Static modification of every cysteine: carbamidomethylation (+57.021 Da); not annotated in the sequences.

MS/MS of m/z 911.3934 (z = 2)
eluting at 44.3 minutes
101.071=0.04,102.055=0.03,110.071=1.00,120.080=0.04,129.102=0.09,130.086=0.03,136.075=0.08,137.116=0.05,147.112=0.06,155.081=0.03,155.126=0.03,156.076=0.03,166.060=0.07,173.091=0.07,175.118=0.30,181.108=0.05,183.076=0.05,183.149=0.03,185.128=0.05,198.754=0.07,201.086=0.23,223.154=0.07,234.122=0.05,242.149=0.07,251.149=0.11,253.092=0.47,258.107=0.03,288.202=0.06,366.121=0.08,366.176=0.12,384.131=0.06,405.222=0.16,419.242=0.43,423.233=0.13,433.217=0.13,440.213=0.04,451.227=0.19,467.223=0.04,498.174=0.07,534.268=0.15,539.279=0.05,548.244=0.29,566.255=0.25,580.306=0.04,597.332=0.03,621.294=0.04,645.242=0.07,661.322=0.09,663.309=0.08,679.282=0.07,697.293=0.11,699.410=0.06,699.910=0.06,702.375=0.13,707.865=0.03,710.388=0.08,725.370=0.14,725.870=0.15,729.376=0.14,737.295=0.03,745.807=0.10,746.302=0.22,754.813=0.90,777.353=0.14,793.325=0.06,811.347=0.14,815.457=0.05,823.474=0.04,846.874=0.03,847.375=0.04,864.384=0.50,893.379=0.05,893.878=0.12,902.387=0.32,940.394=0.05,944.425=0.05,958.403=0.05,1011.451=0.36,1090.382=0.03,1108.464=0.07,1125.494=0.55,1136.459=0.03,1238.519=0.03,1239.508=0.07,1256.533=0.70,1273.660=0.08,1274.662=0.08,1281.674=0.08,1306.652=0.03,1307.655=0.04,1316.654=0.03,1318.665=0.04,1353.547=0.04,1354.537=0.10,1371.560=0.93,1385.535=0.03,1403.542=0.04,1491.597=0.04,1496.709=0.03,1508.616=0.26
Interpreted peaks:
mz,ion
175.118,y1 +R
288.202,y2 +I
419.242,y3 +M
534.268,y4 +D
663.309,y5 +E
777.353,y6 +N
864.384,y7 +S
1011.451,y8 +F
1125.494,y9 +N
1256.533,y10 +M
1371.560,y11 +D
1508.616,y12 +H
754.813,y12 2+
846.874,y14 2+ +AI
201.086,b2 +EA
451.227,b4 +IH
566.255,b5 +D
697.293,b6 +M
958.403,b8 +NF
1403.542,b12
1108.464,y9-NH3
1238.519,y10-H2O
1239.508,y10-NH3
1353.547,y11-H2O
1354.537,y11-NH3
1491.597,y12-NH3
745.807,y12-H2O 2+
746.302,y12-NH3 2+
183.076,b2-H2O
433.217,b4-H2O
548.244,b5-H2O
679.282,b6-H2O
793.325,b7-H2O
940.394,b8-H2O
1385.535,b12-H2O
102.055,a1
173.091,a2
423.233,a4
902.387,precursor-H2O 2+
185.128,int. AI
223.154,int. IH-CO
251.149,int. IH
253.092,int. HD
366.176,int. IHD
384.131,int. HDM
498.174,int. HDMN
110.071,Imm-H
120.080,Imm-F
847.375,y14 2+ isotope
Top candidate: EAIHDMNFSNEDMIR
Probability: 99%
Could also be: n/a
Formula: C75H116N22O27S2
Monoisotopic mass: 1820.7822 Da
Cleavages seen: 14 of 14
Precursor neutral mass: 1820.772 Da
Order taken from the database: none

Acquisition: In terms of species, the sample is from Homo sapiens. Conditions of this sample: strain: HEK293; material: cells; extract: total proteome; method: SILAC labelling; fraction: 11. The digesting enzyme was trypsin. Precursors were fragmented using HCD.